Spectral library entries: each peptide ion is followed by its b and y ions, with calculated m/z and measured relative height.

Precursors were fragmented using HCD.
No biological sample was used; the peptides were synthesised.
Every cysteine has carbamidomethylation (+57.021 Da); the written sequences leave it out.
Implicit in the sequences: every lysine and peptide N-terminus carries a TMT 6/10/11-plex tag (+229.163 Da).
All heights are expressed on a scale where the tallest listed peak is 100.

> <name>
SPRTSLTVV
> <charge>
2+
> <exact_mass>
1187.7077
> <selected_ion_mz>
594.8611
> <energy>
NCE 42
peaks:
118.086[20] <y1>
217.155[37] <y2>
317.202[75] <b1>
318.202[8] <y3>
336.206[11] <b4++>
379.722[36] <b5++>
431.286[12] <y4>
436.264[30] <b6++>
436.764[10] <y8++>
486.787[100] <b7++>
536.322[39] <b8++>
570.356[7] <b3>
671.404[4] <b4>
758.436[11] <b5>
775.467[5] <y7>
871.520[14] <b6>
872.520[42] <y8>
972.568[27] <b7>

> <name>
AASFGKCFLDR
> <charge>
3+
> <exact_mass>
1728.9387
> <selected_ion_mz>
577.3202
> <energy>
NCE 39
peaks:
175.119[100] <y1>
290.146[5] <y2>
301.207[17] <b1>
372.244[11] <b2>
403.230[3] <y3>
459.276[15] <b3>
510.816[29] <b6++>
534.297[2] <y6++>
550.298[4] <y4>
562.808[3] <y7++>
590.831[25] <b7++>
606.345[4] <b4>
636.342[4] <y8++>
663.366[3] <b5>
664.365[16] <b8++>
679.858[6] <y9++>
710.329[4] <y5>
715.377[11] <y10++>
720.907[5] <b9++>
778.421[36] <b10++>
1124.608[1] <y7>

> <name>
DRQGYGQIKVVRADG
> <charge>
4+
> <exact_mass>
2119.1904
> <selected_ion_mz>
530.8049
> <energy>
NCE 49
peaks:
191.066[14] <y2>
251.153[42] <b2++>
315.182[13] <b3++>
343.693[13] <b4++>
345.197[83] <b1>
418.204[22] <y4>
425.224[11] <b5++>
453.735[30] <b6++>
487.303[21] <y7++>
501.298[53] <b2>
502.293[61] <b9+++>
517.273[35] <y5>
517.764[100] <b7++>
535.316[13] <b10+++>
543.845[10] <y8++>
568.338[7] <b11+++>
574.307[26] <b8++>
607.875[8] <y9++>
616.341[37] <y6>
636.385[19] <y10++>
686.378[5] <b4>
746.428[6] <y12++>
752.935[5] <b9++>
906.463[14] <b6>
1034.522[10] <b7>
1147.606[7] <b8>

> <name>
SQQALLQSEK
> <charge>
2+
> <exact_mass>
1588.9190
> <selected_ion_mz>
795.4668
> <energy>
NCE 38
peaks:
317.202[59] <b1>
376.276[92] <y1>
445.261[60] <b2>
505.318[28] <y2>
573.319[79] <b3>
592.350[64] <y3>
644.357[100] <b4>
720.409[49] <y4>
757.441[81] <b5>
833.493[41] <y5>
870.525[40] <b6>
946.577[22] <y6>
998.583[23] <b7>
1017.614[19] <y7>
1085.615[5] <b8>
1145.673[7] <y8>
1214.658[5] <b9>
1273.731[4] <y9>

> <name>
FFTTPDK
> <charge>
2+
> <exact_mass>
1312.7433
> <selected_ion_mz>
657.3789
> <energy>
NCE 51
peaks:
376.276[67] <y1>
377.239[100] <b1>
491.303[10] <y2>
524.307[41] <b2>
588.355[23] <y3>
625.355[13] <b3>
689.403[3] <y4>
726.402[1] <b4>